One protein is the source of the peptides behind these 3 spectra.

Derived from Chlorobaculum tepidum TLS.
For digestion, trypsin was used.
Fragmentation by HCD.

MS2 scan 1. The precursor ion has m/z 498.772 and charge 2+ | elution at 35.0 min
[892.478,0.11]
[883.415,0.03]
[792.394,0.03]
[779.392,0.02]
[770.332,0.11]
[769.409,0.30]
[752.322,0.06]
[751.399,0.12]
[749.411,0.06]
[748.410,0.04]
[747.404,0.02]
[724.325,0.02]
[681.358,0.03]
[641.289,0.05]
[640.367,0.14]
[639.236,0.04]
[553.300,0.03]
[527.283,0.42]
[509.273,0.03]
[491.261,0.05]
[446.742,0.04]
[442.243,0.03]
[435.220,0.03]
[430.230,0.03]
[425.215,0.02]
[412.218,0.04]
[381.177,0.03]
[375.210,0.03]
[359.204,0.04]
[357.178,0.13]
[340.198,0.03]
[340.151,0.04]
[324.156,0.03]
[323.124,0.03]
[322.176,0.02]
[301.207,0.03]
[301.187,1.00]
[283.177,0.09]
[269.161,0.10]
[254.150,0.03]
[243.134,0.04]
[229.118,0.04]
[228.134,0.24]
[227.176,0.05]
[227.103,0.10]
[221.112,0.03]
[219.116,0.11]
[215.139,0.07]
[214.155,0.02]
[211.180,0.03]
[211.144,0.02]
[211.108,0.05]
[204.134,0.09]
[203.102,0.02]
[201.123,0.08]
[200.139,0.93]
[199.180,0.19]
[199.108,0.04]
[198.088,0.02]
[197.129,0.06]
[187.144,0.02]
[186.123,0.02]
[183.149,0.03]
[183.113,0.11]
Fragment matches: int. LP-CO at 183.149, y2-H2O at 186.123, int. PE-CO at 199.108, a2 at 200.139, y2 at 204.134, b2-NH3 at 211.108, int. LP at 211.144, int. IE-CO at 215.139, int. PE at 227.103, b2 at 228.134, int. IE at 243.134, y3-H2O at 283.177, y3 at 301.187, int. PEP at 324.156, b3-NH3 at 340.151, b3 at 357.178, int. PEPG at 381.177, y4-H2O at 412.218, y4 at 430.230, y5-H2O at 509.273, y5 at 527.283, y6 at 640.367, y7-H2O at 751.399, y7 at 769.409
Best candidate: NIELPEPGK 99%

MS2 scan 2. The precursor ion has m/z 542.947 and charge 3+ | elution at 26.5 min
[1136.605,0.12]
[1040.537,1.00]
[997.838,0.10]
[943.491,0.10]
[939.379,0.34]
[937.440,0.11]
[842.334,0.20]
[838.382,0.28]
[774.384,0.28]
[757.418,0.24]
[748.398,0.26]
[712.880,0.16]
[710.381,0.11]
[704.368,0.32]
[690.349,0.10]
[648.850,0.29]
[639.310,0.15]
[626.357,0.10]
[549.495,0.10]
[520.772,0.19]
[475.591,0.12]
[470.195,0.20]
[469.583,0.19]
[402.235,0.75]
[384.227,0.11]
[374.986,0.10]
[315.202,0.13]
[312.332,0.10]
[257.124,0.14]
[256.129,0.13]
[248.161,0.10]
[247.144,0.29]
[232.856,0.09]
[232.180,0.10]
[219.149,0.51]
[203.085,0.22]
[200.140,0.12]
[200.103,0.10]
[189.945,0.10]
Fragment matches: int. AQ at 200.103, int. AK at 200.140, b2 at 203.085, y2 at 248.161, int. PGT at 256.129, int. AQG at 257.124, y4-H2O at 384.227, y4 at 402.235, y15^3 at 475.591, y11^2 at 520.772, y6-NH3 at 626.357, y14^2 at 648.850, y15-NH3^2 at 704.368, y15^2 at 712.880, y16^2 at 748.398, y8 at 757.418, y10 at 943.491, y11 at 1040.537
Best candidate: MAQGAKPGEGGQLPGTK 99%

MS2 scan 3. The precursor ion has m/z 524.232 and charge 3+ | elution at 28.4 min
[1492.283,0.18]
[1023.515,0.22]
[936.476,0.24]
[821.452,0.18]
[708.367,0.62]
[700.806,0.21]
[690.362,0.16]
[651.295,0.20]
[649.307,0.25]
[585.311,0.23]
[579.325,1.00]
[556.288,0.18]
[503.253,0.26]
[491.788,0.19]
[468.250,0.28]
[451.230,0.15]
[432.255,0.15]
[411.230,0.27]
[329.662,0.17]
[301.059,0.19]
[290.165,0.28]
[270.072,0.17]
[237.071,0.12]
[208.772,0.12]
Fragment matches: b3-NH3 at 270.072, y4^2 at 290.165, y6^2 at 411.230, y3 at 432.255, y8-H2O^2 at 503.253, y4 at 579.325, y5-H2O at 690.362, y5 at 708.367, y6 at 821.452, y7 at 936.476, y8 at 1023.515
Best candidate: GNDNM[Oxidation]SDLEFERK 99%

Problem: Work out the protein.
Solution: Glutamate synthase [NADPH] large chain (gltB, Q8KFC6).